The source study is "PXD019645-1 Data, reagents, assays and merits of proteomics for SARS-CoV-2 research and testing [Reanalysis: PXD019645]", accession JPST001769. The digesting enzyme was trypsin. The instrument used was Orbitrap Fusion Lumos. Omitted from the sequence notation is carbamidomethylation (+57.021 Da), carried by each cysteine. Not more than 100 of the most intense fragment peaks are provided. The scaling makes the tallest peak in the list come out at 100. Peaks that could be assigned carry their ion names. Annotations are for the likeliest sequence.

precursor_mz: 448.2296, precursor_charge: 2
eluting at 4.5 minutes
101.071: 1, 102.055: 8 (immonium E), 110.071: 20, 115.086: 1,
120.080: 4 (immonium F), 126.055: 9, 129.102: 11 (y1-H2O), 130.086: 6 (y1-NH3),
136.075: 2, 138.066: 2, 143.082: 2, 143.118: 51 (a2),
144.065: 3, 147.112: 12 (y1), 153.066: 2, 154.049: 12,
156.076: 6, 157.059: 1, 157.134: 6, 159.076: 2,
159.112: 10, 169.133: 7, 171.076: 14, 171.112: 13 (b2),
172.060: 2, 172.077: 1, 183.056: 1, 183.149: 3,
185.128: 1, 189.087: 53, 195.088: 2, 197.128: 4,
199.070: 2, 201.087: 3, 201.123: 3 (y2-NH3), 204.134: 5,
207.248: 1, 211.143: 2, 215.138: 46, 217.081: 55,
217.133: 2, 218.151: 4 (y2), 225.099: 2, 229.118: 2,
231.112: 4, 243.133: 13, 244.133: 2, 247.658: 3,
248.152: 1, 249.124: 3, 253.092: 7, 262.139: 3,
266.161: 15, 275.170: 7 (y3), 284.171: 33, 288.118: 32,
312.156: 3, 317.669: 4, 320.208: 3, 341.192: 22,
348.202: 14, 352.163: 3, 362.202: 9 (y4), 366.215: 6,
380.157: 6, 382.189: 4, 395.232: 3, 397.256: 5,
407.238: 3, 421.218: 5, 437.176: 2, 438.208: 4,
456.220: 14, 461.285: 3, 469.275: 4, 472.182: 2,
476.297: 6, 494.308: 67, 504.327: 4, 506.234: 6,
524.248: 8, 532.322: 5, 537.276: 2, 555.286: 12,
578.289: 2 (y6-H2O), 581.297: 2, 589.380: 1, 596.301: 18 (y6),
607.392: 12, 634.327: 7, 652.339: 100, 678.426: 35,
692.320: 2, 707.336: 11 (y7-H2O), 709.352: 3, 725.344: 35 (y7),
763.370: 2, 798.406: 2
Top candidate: AVEFSSGAK
How sure: 0.98
Intensity explained: 20%; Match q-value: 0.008; Residues whose order the peaks leave open: A1-V2, F4-S5